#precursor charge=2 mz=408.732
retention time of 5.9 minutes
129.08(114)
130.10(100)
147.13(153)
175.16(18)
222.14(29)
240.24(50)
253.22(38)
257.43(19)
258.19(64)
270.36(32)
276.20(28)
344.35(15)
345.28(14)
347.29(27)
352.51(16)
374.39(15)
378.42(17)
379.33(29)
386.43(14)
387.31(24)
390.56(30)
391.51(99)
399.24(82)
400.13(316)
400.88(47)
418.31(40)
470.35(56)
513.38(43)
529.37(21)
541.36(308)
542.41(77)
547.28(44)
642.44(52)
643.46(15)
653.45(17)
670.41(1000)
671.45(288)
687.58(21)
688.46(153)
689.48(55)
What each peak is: 129.08 y(1)-18, 147.13 y(1), 253.22 b(2)-17, 258.19 y(2)-18, 270.36 b(2), 276.20 y(2), 347.29 y(3), 399.24 b(3), 400.13 precursor-18^2+, 418.31 y(4), 470.35 b(4), 513.38 a(5), 529.37 y(5)-18, 541.36 b(5), 542.41 b(5) iso1, 547.28 y(5), 642.44 a(6), 670.41 b(6), 671.45 b(6) iso1
Match: LREAAEK (0.95)
Share of listed intensity explained: 78% | Bond coverage: 5 of 6 | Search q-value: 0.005 | Precursor neutral mass: 815.449 Da | Order taken from the database: L1-R2

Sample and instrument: The biological material was derived from Magallana gigas. Recorded for this sample: material: gill mitochondria. Digestion was done with trypsin. Ion dissociation was performed by CID. Fragments were measured at unit resolution, so match them within 0.5 m/z.